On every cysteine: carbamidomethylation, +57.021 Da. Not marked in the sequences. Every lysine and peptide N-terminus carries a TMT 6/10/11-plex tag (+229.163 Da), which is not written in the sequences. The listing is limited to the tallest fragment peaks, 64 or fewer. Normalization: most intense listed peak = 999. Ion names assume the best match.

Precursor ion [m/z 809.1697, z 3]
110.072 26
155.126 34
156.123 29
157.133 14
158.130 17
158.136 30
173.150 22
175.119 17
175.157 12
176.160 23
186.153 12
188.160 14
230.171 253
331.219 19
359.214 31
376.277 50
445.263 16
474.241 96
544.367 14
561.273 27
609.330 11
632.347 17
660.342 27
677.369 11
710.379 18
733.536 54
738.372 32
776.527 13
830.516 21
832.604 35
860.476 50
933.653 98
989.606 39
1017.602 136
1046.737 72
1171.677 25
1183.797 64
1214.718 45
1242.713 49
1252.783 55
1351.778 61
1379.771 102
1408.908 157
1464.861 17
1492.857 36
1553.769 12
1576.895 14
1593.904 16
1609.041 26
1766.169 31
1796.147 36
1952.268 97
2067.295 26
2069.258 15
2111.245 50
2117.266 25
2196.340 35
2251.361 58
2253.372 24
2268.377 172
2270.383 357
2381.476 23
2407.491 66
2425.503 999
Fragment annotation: 376.277 y1 +K, 733.536 y2 +K, 832.604 y3 +V, 933.653 y4 +T, 1046.737 y5 +L, 1183.797 y6 +H, 1408.908 y9 +PGA, 1766.169 y10 +K, 1952.268 y12 +SV, 2067.295 y13 +D, 359.214 b1 +E, 474.241 b2 +D, 561.273 b3 +S, 660.342 b4 +V, 1017.602 b5 +K, 1171.677 b7 +PG, 1242.713 b8 +A, 1379.771 b9 +H, 1492.857 b10 +L, 1593.904 b11 +T, 331.219 a1, 632.347 a4, 989.606 a5, 1214.718 a8, 1351.778 a9, 1464.861 a10, 2425.503 parent, 544.367 int. SVK, 110.072 H immonium, 230.171 cleaved tag
Top hit: EDSVKPGAHLTVKK
How sure: 99%
PTMs: only the fixed ones
Calculated monoisotopic mass: 2424.4876 Da
Error: -0.1 ppm
Bonds covered: 12 of 13
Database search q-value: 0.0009
From protein: Heterogeneous nuclear ribonucleoprotein A3 (HNRNPA3, P51991)

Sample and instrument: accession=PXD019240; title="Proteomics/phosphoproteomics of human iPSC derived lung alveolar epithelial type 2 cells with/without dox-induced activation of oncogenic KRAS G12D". The analysed material came from Homo sapiens. enzyme=trypsin. Run on Q Exactive HF-X. Fragments with a clear isotope pattern were recalculated as singly charged ions.